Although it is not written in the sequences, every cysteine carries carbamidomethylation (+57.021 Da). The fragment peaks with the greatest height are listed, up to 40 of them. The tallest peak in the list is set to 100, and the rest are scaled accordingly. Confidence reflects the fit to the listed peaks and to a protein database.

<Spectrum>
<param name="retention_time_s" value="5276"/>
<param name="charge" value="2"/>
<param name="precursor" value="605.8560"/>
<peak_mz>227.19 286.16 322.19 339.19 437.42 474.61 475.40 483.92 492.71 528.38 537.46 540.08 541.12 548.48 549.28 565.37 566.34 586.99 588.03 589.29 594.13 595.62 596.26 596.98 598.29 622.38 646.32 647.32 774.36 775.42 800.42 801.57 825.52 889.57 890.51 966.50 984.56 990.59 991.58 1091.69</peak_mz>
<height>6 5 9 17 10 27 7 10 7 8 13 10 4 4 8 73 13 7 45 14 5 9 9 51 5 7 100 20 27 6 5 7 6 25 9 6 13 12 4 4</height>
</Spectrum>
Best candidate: IIPLQGPGLTTT
P(correct): 0.99
PTMs: none | Formula: C55H95N13O17 | Calculated monoisotopic mass: 1209.6969 Da | Share of listed intensity explained: 68% | Bonds covered: 7 of 11 | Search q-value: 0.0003 | From protein: Lysosomal alpha-glucosidase (GAA, P10253) | Organism: Homo sapiens
Fragment assignments: {"b2": 227.19, "y3": 322.19, "b4": 437.42, "a5": 537.46, "b5-NH3": 548.48, "b5": 565.37, "b5 iso1": 566.34, "y6": 589.29, "prec-H2O²⁺": 596.98, "b6": 622.38, "y7": 646.32, "y7 iso1": 647.32, "y8": 774.36, "y8 iso1": 775.42, "b9": 889.57, "b9 iso1": 890.51, "y10-H2O": 966.50, "y10": 984.56, "b10": 990.59, "b10 iso1": 991.58, "b11": 1091.69}

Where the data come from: The biological source of the sample is Homo sapiens. The sample: method: Orbitrap Fusion Lumos, chymotrypsin digest, CID. Digestion: chymotrypsin. MS/MS fragmentation: CID. Fragment masses are of low resolution, good to about 0.5 m/z.